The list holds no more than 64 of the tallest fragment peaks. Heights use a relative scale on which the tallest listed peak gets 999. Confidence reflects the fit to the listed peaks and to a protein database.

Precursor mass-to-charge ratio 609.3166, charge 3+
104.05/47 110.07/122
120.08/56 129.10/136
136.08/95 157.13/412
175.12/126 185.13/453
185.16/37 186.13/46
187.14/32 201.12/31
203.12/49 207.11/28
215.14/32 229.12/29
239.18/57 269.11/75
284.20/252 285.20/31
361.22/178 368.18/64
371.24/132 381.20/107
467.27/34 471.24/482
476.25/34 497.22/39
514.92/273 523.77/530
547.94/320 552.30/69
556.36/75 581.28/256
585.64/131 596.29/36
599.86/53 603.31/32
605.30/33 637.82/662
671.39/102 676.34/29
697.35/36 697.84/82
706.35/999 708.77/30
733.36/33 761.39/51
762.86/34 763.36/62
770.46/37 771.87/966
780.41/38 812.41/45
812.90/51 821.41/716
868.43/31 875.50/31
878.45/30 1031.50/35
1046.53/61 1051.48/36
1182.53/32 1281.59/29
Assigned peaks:
mz,ion
104.05,imm M
110.07,imm H
157.13,a2
175.12,y1
185.13,b2
201.12,int(LD-CO)
229.12,int(LD)
269.11,int(MH)
284.20,b3
361.22,y3
368.18,int(VMH)
381.20,y6²⁺
476.25,y4
497.22,int(MHLD)
514.92,y13³⁺
523.77,y9²⁺
547.94,y14³⁺
552.30,b5
581.28,y10²⁺
585.64,y15³⁺
603.31,prec-H2O³⁺
637.82,y11²⁺
697.35,y12-H2O²⁺
697.84,y12-NH3²⁺
706.35,y12²⁺
733.36,b13²⁺
761.39,y6
762.86,y13-H2O²⁺
763.36,y13-NH3²⁺
771.87,y13²⁺
780.41,b7
812.41,y14-H2O²⁺
812.90,y14-NH3²⁺
821.41,y14²⁺
1046.53,y9
First choice: ALVMHLDGLDREDVSR - 99%
Modifications: none; Formula: C76H128N24O26S; Monoisotopic mass: 1824.9152 Da; Mass error: +7.0 ppm; Explained intensity: 80%; Backbone bonds with an ion: 11 of 15; Protein: 2,3-bisphosphoglycerate-dependent phosphoglycerate mutase (gpmA, Q727C0); Observed mass: 1824.928 Da; Order not shown by the fragments: G8-D10, R11-E12, V14-S15

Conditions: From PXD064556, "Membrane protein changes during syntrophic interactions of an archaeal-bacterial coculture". The study's record names Nitratidesulfovibrio vulgaris str. Hildenborough and Methanococcus maripaludis S2. Conditions of this sample: material: whole cells; medium: CCMA medium, anaerobic, 37 °C; time: stationary phase. Peptides were produced with trypsin as the protease. The spectra come from Orbitrap Exploris 480, and fragmentation was by HCD.